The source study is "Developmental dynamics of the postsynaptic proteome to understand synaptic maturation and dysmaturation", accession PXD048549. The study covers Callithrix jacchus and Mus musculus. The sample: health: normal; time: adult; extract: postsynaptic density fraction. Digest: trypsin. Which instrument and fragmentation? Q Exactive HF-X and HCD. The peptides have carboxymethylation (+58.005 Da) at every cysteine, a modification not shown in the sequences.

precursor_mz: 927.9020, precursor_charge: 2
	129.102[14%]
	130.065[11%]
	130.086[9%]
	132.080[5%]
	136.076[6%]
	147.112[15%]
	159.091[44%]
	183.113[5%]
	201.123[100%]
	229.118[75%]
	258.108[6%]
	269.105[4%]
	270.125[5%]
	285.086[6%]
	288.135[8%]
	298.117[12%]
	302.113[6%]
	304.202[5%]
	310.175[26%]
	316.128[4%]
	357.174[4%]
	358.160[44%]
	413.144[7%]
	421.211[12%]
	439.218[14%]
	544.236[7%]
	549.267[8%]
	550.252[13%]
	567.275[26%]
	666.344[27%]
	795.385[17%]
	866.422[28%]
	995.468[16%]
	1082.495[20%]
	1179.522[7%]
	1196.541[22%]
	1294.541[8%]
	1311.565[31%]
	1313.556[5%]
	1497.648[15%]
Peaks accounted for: 129.102 y1-H2O, 130.086 y1-NH3, 136.076 immonium Y, 147.112 y1, 159.091 immonium W, 201.123 a2, 229.118 b2, 258.108 internal QE, 288.135 internal EW-CO, 298.117 internal EW-H2O, 302.113 internal WD, 310.175 y2, 316.128 internal EW, 357.174 internal EVQ, 358.160 b3, 421.211 y3-H2O, 439.218 y3, 544.236 b4, 549.267 y4-H2O, 550.252 y4-NH3, 567.275 y4, 666.344 y5, 795.385 y6, 866.422 y7, 995.468 y8, 1082.495 y9, 1179.522 y10-NH3, 1196.541 y10, 1294.541 y11-NH3, 1311.565 y11, 1497.648 y12
Peptide: DLEWDNSEAEVQEYK
Probability correct: 0.99
PTMs: none
Formula: C80H115N19O32
Precursor mass error: -3.3 ppm
Bonds covered: 13 of 14
Peptide ends: one end was not made by the enzyme
Order not shown by the fragments: D1-L2